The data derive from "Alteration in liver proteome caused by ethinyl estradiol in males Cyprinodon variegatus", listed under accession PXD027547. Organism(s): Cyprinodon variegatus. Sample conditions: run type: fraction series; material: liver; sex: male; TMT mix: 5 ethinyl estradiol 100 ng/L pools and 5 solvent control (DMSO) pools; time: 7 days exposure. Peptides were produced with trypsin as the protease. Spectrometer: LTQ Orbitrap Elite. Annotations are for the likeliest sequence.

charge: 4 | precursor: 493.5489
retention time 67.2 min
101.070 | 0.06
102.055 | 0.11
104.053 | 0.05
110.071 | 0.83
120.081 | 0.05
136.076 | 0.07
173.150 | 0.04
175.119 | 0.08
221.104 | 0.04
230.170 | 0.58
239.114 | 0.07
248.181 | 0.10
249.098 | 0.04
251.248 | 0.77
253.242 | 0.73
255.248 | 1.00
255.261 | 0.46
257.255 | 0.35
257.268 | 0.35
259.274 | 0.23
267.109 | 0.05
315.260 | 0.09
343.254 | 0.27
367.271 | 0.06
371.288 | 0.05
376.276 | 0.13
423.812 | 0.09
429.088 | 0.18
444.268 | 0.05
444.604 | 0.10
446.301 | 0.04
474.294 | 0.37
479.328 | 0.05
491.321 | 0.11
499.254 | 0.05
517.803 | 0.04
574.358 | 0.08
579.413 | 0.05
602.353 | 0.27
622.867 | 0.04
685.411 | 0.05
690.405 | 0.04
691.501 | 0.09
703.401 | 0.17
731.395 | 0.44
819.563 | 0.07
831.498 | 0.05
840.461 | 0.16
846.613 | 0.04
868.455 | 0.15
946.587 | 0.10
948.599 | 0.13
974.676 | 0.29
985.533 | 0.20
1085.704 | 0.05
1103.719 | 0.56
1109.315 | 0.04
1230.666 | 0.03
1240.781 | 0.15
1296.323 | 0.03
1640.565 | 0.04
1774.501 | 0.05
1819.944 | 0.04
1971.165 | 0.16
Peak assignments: 101.070: imm. Q | 102.055: imm. E | 104.053: imm. M | 110.071: imm. H | 230.170: intact tag | 315.260: a1 | 343.254: b1 | 367.271: y2(2+) | 376.276: y1 | 423.812: y3(2+) | 446.301: a2 | 474.294: b2 | 479.328: y4-NH3(2+) | 499.254: b6(2+) | 574.358: a3 | 602.353: b3 | 685.411: y7(2+) | 703.401: a4 | 731.395: b4 | 840.461: a5 | 846.613: y3 | 868.455: b5 | 974.676: y4 | 1085.704: y5-H2O | 1103.719: y5 | 1240.781: y6 | 1971.165: precursor
Peptide: (+229.16)-IMQEHEQIK(+229.16)K(+229.16), near certain
PTMs: a TMT 6/10/11-plex tag on the N-terminus, a TMT 6/10/11-plex tag on K9 and a TMT 6/10/11-plex tag on K10
Molecular formula: C79[13C]12H154N19[15N]3O23S
Calculated monoisotopic mass: 1970.1592 Da
Error: +3.7 ppm
Species: Cyprinodon variegatus
Stretches of unproven order: none